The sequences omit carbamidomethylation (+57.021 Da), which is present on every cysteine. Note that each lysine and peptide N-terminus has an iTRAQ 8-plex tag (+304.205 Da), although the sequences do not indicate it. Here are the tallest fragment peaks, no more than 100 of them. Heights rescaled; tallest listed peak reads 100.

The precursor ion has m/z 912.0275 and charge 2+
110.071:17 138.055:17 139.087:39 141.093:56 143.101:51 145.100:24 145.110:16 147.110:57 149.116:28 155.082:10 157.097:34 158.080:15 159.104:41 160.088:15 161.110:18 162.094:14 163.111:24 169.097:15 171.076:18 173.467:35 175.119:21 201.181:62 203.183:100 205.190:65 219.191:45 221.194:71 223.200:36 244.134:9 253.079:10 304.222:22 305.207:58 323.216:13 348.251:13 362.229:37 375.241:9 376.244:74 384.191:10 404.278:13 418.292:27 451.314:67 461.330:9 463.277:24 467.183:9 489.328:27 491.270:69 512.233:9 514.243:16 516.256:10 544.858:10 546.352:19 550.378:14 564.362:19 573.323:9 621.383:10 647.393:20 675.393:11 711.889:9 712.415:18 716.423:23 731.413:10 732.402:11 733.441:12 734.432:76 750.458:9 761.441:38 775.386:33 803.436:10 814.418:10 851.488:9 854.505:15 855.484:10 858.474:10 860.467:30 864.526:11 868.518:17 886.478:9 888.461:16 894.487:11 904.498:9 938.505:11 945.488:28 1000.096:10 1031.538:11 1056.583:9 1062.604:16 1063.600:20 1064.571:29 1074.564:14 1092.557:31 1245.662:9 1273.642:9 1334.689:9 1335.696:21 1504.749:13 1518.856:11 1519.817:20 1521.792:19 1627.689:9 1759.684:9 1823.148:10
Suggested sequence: ALGTNPTNAEVK
Certainty: fairly high, 90%
Modified residues: only the fixed ones
Formula: C65[13C]14H135N21[15N]2O25
Calculated monoisotopic mass: 1822.0410 Da
Backbone bonds with an ion: 9 of 11
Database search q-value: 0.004
Precursor neutral mass: 1822.040 Da
Residues whose order the peaks leave open: T7-N8, A9-E10
Fragment ions: whole tag 305.207; a1 348.251; b1 376.244; y1 451.314; a2 461.330; b2 489.328; b3 546.352; y2 550.378; b4 647.393; y4-NH3 733.441; y4 750.458; b5 761.441; b6 858.474; y7 1062.604; y7 iso1 1063.600; a10 1245.662; b10 1273.642; y10 1334.689

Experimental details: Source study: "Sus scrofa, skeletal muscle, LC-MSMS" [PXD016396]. The sample was prepared from Sus scrofa domesticus. Experimental condition: run type: fraction series; strain: Duroc x Landrace x Large White crossbred; material: longissimus dorsi skeletal muscle; multiplexed diets: control (1.31% lysine), lysine deficiency (0.83% lysine), lysine rescue, pooled reference; fraction: 12. Digestion enzyme: trypsin. Tandem mass spectra were obtained on Orbitrap Fusion by means of HCD fragmentation.